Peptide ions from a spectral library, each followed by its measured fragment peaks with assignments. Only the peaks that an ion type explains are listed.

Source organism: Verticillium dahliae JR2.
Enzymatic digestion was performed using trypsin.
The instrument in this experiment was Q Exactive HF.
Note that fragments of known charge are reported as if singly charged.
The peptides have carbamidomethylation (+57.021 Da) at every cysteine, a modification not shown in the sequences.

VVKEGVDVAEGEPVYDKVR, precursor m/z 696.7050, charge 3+
169.134|14 (internal PV-CO)
171.149|19 (a2)
173.092|4 (internal AE-CO)
175.119|6 (y1)
187.072|5 (internal EG)
187.108|1 (internal VD-CO)
197.129|8 (internal PV)
199.144|7 (b2)
201.086|4 (internal AE)
215.103|1 (internal VD)
228.171|2 (internal VK)
240.135|4 (internal KE-H2O)
258.110|2 (internal AEG)
258.145|4 (internal KE)
272.124|3 (internal GVD)
274.188|2 (y2)
286.138|6 (internal EGV)
343.200|1 (internal DKV)
401.166|2 (internal EGVD)
402.282|11 (y3)
414.235|3 (internal VKEG)
456.283|4 (b4)
513.306|3 (b5)
517.309|8 (y4)
612.375|2 (b6)
680.373|30 (y5)
727.392|8 (b7)
779.444|12 (y6)
826.465|4 (b8)
859.469|2 (y7-NH3)
876.495|100 (y7)
897.498|4 (b9)
1062.559|18 (y9)
1191.600|5 (y10)
1194.607|6 (b12-H2O)
1212.615|1 (b12)
1262.647|8 (y11)
1889.967|3 (y17)
Probability: 99%

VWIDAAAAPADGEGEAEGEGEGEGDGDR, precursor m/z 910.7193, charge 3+
187.071|30 (internal DA)
201.087|10 (internal EA)
214.119|9 (internal AAA)
244.092|7 (internal ADG)
258.108|20 (internal DAA)
258.160|11 (a2)
284.123|26 (internal PAD)
286.155|48 (b2)
329.143|21 (internal DAAA)
341.145|9 (internal PADG)
347.167|69 (y3)
373.137|8 (internal ADGE)
399.236|7 (b3)
415.198|11 (internal WID)
444.178|7 (y4-H2O)
462.196|7 (y4)
470.191|29 (internal PADGE)
519.216|53 (y5)
527.208|9 (internal PADGEG)
585.305|7 (b5)
648.254|11 (y6)
656.351|9 (b6)
705.280|77 (y7)
727.380|25 (b7)
834.317|12 (y8)
891.343|83 (y9)
966.869|7 (y20++)
1020.382|13 (y10)
1077.407|100 (y11)
1188.432|7 (y12-H2O)
1206.445|31 (y12)
1277.489|33 (y13)
1463.537|19 (y15)
Probability: 99%